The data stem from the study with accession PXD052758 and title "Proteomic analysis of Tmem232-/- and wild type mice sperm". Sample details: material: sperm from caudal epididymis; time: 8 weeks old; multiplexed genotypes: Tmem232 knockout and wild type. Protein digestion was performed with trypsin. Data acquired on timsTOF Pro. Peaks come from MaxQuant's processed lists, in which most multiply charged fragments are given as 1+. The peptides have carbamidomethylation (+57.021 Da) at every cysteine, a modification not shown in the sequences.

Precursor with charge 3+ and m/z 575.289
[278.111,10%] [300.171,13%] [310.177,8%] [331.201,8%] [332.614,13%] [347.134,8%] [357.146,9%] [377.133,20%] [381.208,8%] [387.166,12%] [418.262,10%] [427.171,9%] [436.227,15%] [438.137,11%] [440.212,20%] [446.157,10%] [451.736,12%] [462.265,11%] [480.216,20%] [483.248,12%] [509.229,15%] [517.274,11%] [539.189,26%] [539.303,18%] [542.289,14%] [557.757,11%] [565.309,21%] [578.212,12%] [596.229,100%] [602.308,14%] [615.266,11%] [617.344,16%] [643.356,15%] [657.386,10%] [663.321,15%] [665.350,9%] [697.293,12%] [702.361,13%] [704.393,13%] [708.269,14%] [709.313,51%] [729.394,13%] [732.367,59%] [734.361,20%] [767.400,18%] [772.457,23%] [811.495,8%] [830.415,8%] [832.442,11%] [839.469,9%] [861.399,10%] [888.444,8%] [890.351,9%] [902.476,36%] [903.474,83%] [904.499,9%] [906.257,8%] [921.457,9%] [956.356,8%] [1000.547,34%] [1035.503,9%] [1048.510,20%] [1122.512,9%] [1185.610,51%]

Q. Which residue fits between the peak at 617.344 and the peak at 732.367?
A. The gap equals 115.023 and corresponds to aspartate (D), which has a residue mass of 115.027.

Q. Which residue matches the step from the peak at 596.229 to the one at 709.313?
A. The residue mass of leucine or isoleucine (L/I) is 113.084, which matches the gap of 113.084.

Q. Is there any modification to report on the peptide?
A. None.

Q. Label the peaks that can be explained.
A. [(310.177, "y2"), (440.212, "b8²⁺"), (451.736, "y8²⁺"), (578.212, "b5-H2O"), (596.229, "b5"), (617.344, "y5"), (709.313, "b6"), (732.367, "y6"), (861.399, "b8-H2O"), (902.476, "y8")]

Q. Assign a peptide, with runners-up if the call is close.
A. HDEVDILGLDGHIYK
Estimated confidence: very high
Could also be: nothing close

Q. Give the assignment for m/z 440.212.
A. At m/z 440.212 the ion is b8²⁺, which denotes the first 8 residues (HDEVDILG), charge 2+.